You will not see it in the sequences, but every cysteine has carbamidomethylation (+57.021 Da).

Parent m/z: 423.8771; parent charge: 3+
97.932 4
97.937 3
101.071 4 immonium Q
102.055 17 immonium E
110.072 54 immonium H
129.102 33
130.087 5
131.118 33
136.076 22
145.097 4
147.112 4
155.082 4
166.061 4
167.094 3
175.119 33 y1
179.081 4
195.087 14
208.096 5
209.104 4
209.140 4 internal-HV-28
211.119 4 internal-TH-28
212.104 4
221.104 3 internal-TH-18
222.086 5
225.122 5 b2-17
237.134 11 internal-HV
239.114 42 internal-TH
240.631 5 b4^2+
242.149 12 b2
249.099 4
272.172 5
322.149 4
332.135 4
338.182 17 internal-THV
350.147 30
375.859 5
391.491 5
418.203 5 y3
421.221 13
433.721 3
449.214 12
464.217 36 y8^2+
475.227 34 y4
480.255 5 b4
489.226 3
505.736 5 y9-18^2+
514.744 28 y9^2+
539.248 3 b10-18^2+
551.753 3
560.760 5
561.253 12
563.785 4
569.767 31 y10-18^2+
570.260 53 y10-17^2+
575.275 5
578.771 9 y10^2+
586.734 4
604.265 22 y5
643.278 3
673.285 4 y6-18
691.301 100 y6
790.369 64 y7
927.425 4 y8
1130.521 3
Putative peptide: LQTHVSEGNER
Posterior probability: 0.99
Calculated monoisotopic mass: 1268.6109 Da; Precursor mass error: -1.1 ppm; Matched intensity: 69%; Bond coverage: 9 of 10; Protein: alanine transaminase (NEMVEDRAFT_v1g236165, A7T0S1); Position in protein: 169-179; Taxon: Nematostella vectensis; Termini: one end was not made by the enzyme

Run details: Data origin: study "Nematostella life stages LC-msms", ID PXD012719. The sample is from Nematostella vectensis. Digestion enzyme: trypsin. Note that the data were acquired on Q Exactive with HCD fragmentation.